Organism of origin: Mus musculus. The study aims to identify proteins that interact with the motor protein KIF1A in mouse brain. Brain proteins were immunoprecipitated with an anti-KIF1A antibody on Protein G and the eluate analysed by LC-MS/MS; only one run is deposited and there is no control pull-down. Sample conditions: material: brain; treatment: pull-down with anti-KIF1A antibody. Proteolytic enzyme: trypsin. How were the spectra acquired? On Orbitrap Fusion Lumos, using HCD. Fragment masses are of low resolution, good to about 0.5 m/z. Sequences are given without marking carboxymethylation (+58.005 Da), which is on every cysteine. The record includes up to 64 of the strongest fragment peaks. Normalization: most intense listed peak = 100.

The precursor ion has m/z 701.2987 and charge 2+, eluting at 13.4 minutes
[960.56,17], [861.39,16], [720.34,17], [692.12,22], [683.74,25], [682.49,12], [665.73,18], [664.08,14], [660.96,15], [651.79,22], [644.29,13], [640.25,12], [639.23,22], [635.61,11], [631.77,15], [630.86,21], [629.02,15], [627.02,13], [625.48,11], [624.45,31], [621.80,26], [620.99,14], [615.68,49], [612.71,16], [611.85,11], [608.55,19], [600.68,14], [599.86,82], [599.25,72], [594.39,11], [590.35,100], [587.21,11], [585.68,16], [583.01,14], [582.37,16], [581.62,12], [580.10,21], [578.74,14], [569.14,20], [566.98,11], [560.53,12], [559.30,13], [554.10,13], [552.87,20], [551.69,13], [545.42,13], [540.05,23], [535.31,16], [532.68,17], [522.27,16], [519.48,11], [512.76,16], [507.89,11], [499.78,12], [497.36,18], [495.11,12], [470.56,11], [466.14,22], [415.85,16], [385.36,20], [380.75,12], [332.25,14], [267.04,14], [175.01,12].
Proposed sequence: unknown
Precursor neutral mass: 1400.583 Da